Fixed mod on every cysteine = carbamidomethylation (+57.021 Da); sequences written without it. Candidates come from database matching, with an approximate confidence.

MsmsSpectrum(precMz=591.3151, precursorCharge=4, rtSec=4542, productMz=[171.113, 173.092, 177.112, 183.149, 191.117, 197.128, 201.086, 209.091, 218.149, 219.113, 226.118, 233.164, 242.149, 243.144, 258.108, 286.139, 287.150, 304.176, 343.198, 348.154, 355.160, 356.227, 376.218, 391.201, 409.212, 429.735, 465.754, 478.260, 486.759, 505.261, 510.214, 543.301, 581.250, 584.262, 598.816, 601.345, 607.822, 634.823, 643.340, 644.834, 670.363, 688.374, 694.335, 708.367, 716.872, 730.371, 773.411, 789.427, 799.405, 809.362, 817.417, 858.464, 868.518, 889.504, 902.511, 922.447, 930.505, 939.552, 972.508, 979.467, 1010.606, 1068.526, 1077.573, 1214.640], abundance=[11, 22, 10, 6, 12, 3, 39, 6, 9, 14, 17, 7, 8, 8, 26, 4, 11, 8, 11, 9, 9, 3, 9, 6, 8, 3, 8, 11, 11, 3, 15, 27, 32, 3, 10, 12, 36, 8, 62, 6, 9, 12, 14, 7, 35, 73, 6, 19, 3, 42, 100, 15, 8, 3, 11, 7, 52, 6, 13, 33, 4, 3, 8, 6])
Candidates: {"FRPLSSELFAELNKPQESAAK": 0.99}
Modified residues: none
Chemical formula: C106H168N28O33
Precursor mass error: -0.7 ppm
Protein's organism: Homo sapiens
Observed mass: 2361.231 Da
Annotation:
817.417: b7
730.371: y7
643.340: y12++
930.505: b8
201.086: internal AE
607.822: y11++
716.872: y13++
543.301: y10++
258.108: internal QE
173.092: internal AE-CO
789.427: a7
226.118: internal PQ
858.464: y8
219.113: internal FA
972.508: y9
688.374: b6
601.345: b5
191.117: internal FA-CO
902.511: a8
287.150: b2-NH3
486.759: y9++
598.816: y11-H2O++
348.154: internal FAE
670.363: b6-H2O
218.149: y2
355.160: internal PQE
376.218: y4
304.176: b2
634.823: y12-NH3++
409.212: b7++
243.144: internal NK
1077.573: b9
465.754: b8++
708.367: y13-NH3++
773.411: y14++
1214.640: y11
799.405: b7-H2O
505.261: y5
429.735: y8++
584.262: internal PQESAA
356.227: internal LNK

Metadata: organism=Homo sapiens. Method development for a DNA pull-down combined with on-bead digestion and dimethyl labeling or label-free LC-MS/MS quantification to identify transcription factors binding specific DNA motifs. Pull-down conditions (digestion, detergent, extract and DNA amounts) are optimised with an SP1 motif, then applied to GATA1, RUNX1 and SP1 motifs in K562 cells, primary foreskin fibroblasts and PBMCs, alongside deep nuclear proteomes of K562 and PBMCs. Recorded for this sample: method: label-free. enzyme=trypsin. Peptide fragmentation: HCD.